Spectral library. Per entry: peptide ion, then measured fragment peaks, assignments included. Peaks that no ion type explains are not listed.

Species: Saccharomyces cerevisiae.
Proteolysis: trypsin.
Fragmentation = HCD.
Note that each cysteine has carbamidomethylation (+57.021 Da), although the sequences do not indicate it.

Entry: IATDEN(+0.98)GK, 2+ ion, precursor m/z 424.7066
```text
(84.045 | 1039) Imm-E-H2O
(84.081 | 10000) Imm-K-NH3
(86.097 | 8932) Imm-L/I
(101.108 | 777) Imm-K
(102.055 | 734) Imm-E
(129.103 | 9140) y1-H2O
(130.087 | 4971) y1-NH3
(147.114 | 9816) y1
(157.134 | 1021) a2
(185.130 | 639) b2
(204.136 | 1013) y2
(319.164 | 944) y3
(664.284 | 753) y6
(735.324 | 810) y7
```
Est. probability: 98%